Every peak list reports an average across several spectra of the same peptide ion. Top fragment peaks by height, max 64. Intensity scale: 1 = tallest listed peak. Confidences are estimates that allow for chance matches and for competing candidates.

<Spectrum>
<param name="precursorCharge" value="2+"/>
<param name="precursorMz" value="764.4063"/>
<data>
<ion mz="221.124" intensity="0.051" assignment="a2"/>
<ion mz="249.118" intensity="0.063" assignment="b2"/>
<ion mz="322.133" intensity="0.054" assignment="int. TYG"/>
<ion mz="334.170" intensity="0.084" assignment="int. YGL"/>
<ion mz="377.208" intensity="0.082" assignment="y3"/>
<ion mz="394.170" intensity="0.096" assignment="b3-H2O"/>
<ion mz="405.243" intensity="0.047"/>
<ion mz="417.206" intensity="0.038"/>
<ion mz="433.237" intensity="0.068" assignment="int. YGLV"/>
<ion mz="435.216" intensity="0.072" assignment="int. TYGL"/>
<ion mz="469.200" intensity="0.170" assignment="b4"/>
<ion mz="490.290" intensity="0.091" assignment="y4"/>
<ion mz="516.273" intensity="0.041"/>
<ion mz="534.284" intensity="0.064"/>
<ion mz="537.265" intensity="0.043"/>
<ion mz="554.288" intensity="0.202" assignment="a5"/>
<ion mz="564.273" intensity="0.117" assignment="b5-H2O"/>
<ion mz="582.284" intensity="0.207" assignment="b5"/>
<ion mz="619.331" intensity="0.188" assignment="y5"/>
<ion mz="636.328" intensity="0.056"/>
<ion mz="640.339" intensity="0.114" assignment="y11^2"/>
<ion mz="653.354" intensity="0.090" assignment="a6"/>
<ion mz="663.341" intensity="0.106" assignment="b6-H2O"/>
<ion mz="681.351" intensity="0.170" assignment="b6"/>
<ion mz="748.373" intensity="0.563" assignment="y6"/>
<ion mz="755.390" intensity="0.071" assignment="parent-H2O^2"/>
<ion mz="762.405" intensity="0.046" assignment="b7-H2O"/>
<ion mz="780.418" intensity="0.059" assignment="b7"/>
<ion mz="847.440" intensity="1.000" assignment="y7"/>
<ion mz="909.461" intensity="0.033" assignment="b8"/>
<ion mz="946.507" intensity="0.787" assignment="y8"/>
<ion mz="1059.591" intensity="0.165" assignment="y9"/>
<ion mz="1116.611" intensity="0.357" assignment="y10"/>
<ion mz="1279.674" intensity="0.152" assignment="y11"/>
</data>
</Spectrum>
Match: FTYGLVVEEITTR
Match confidence: 0.99
Alternative assignments: nothing close
Elemental formula: C70H110N16O22
Calculated mass: 1526.7981 Da
Share of listed intensity explained: 95%
Stretches of unproven order: F1-T2, T11-R13

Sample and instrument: Taxonomy: Zea mays. The experiment used CID for fragmentation.